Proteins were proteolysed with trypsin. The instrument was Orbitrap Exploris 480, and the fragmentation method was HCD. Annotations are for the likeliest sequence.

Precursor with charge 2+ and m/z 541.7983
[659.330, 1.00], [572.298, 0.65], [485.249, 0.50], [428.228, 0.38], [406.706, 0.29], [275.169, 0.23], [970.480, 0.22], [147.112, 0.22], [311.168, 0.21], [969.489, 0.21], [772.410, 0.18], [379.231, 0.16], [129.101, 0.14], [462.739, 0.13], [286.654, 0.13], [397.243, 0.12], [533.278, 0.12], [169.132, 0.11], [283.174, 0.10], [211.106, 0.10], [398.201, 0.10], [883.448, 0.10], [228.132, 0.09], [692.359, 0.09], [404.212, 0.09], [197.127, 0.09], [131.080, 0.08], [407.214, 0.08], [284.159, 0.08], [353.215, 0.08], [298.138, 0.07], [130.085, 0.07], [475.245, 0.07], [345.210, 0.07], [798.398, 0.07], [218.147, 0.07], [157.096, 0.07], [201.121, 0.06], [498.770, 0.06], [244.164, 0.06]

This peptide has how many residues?
Residue count: 11.

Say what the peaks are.
147.112 is y1 +K | 218.147 is y2 +A | 275.169 is y3 +G | 404.212 is y4 +E | 475.245 is y5 +A | 572.298 is y6 +P | 286.654 is y6++ | 659.330 is y7 +S | 772.410 is y8 +L | 428.228 is y9++ +T(-18.01) | 969.489 is y10 +N | 485.249 is y10++ | 228.132 is b2 +LN | 311.168 is b3 +T(-18.01) | 129.101 is y1-H2O | 130.085 is y1-NH3 | 201.121 is y2-NH3 | 211.106 is b2-NH3 | 283.174 is a3 | 533.278 is prec-NH3++ | 169.132 is internal-T(-18.01)L-CO | 197.127 is internal-T(-18.01)L | 284.159 is internal-T(-18.01)LS | 298.138 is internal-PAE | 398.201 is internal-NT(-18.01)LS

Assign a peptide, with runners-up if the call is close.
LNT(-18.01)LSPAEGAK (prob. 90%)

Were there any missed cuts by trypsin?
No.